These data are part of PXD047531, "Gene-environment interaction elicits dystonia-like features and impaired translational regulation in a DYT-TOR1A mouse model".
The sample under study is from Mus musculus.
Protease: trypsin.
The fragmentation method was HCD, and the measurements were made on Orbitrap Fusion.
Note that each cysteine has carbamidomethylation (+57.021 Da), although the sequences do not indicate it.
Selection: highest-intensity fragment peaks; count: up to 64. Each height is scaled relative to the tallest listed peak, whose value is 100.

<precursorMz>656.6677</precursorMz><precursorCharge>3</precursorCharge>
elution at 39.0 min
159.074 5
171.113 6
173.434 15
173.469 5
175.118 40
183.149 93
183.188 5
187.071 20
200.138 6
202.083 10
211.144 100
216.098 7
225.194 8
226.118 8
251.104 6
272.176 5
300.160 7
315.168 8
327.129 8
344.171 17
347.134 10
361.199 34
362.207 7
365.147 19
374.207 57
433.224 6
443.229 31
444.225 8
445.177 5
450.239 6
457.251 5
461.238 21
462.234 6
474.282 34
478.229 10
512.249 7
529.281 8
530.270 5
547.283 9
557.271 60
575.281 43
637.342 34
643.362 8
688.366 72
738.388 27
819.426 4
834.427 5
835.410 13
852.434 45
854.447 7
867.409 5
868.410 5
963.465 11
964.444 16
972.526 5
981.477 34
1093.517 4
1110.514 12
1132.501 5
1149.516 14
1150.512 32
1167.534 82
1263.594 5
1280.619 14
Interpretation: (+26.02)-ALYSNILGEENTYLWR
Est. probability: 0.90
Modified residues: an acetaldehyde adduct on the N-terminus; Share of listed intensity explained: 86%; Source protein: Solute carrier family 25 member 3 (Slc25a3, Q8VEM8); Position in protein: 141-156; Measured neutral mass: 1966.981 Da
Fragment annotation:
171.113 internal LG
175.118 y1
183.149 a2
187.071 internal GE
202.083 internal SN
211.144 b2
216.098 internal NT
251.104 internal YS
315.168 internal SNI
344.171 y2-NH3
347.134 internal YSN-H2O
361.199 y2
365.147 internal YSN
374.207 b3
443.229 b4-H2O
457.251 y3-NH3
461.238 b4
474.282 y3
478.229 internal LYSN
547.283 a5
557.271 b5-H2O
575.281 b5
637.342 y4
688.366 b6
738.388 y5
834.427 y6-H2O
835.410 y6-NH3
852.434 y6
963.465 y7-H2O
964.444 y7-NH3
981.477 y7
1110.514 y8
1149.516 y9-H2O
1150.512 y9-NH3
1167.534 y9
1263.594 y10-NH3
1280.619 y10